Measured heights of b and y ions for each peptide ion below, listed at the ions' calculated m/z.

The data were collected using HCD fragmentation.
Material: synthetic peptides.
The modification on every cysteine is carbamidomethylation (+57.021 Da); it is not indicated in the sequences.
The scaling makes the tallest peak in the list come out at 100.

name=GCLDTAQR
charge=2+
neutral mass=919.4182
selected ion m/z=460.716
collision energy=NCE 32
m/z,intensità,assegnazione
175.119,12,y1
218.059,48,b2
303.178,5,y2
374.215,13,y3
475.262,63,y4
590.289,88,y5
703.373,100,y6

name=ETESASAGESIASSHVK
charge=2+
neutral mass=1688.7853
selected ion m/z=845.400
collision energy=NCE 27
m/z,intensità,assegnazione
147.113,7,y1
231.098,9,b2
246.181,7,y2
360.140,9,b3
383.240,7,y3
447.172,7,b4
470.272,12,y4
518.209,12,b5
557.304,21,y5
586.799,7,y12^2+
605.241,9,b6
628.341,34,y6
665.833,20,y14^2+
676.278,7,b7
730.355,25,y15^2+
733.300,3,b8
741.425,14,y7
772.347,4,b16^2+
780.879,9,y16^2+
828.457,39,y8
862.342,9,b9
949.375,3,b10
957.500,17,y9
1014.521,100,y10
1062.459,1,b11
1085.559,46,y11
1133.496,2,b12
1172.591,85,y12
1220.528,2,b13
1243.628,21,y13
1330.660,17,y14
1444.619,2,b15
1459.702,4,y15
1543.687,2,b16

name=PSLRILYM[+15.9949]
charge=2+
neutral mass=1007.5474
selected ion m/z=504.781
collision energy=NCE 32
m/z,intensità,assegnazione
166.053,100,y1
185.092,18,b2
227.642,3,b4^2+
284.184,7,b5^2+
329.117,52,y2
340.726,18,b6^2+
422.258,5,b7^2+
442.201,3,y3
454.277,25,b4
567.361,20,b5
680.445,80,b6
711.386,11,y5
824.470,28,y6
843.509,54,b7
911.502,80,y7

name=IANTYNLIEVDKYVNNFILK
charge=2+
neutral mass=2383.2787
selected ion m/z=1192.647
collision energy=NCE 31
m/z,intensità,assegnazione
147.113,29,y1
185.128,21,b2
260.197,66,y2
299.171,32,b3
373.281,37,y3
400.219,45,b4
520.349,21,y4
563.282,24,b5
634.392,24,y5
677.325,50,b6
741.404,5,y12^2+
748.435,50,y6
790.409,63,b7
797.946,5,y13^2+
847.504,34,y7
854.488,8,y14^2+
875.954,5,b15^2+
903.493,21,b8
911.509,16,y15^2+
932.976,13,b16^2+
993.041,21,y16^2+
1006.510,21,b17^2+
1010.567,42,y8
1032.536,16,b9
1043.565,18,y17^2+
1063.052,5,b18^2+
1100.586,26,y18^2+
1131.604,11,b10
1136.105,11,y19^2+
1138.662,47,y9
1246.631,5,b11
1253.689,61,y10
1352.757,50,y11
1481.800,100,y12
1537.790,13,b13
1594.884,66,y13
1636.858,13,b14
1707.968,21,y14
1750.901,5,b15
1822.011,29,y15

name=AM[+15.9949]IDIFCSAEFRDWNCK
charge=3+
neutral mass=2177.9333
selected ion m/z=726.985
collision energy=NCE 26
m/z,intensità,assegnazione
147.113,1,y1
219.080,42,b2
307.143,3,y2
332.164,8,b3
421.186,2,y3
447.191,13,b4
560.275,4,b5
577.756,1,y8^2+
607.266,5,y4
613.275,1,y9^2+
656.791,4,y10^2+
736.806,15,y11^2+
810.340,48,y12^2+
866.882,26,y13^2+
867.374,23,b7
878.394,2,y6
924.396,69,y14^2+
980.938,100,y15^2+
1025.462,1,y7
1154.505,1,y8
1312.574,2,y10